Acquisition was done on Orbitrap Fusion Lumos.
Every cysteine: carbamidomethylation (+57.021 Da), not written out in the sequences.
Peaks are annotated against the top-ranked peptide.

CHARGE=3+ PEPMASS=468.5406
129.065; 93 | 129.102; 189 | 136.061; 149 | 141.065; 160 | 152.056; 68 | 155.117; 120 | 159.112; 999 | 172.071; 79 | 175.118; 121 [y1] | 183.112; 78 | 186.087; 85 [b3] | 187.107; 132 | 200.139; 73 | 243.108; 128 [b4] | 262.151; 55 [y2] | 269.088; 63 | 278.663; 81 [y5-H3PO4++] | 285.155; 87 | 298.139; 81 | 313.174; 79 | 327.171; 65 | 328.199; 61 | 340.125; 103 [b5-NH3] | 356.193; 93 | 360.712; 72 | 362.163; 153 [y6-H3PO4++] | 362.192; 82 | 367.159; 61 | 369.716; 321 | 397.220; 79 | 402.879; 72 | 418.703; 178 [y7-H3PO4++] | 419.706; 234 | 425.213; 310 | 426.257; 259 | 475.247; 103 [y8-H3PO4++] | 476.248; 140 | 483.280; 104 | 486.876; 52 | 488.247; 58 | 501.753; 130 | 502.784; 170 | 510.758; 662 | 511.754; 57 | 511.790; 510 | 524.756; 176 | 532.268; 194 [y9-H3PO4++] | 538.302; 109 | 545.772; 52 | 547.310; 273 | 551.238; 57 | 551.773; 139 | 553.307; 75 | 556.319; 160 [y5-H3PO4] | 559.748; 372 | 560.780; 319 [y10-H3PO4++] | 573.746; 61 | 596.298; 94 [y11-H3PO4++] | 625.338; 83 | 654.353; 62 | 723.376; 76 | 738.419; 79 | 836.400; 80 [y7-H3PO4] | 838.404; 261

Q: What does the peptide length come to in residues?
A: Length: 13 residues.

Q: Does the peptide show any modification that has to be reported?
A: Yes, phosphorylation on S8 and phosphorylation on S11.

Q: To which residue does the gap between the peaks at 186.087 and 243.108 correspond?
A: The observed gap, 57.021, agrees with the residue mass of glycine (G), 57.021.

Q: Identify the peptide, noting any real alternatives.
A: GGAGNIIS(ph)PKS(ph)SR
Posterior probability: 85%
Other contenders: GGAGNIIS(ph)PKSS(ph)R (prob. 15%)
The peaks do not settle the modification site.

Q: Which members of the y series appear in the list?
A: y1 and y2.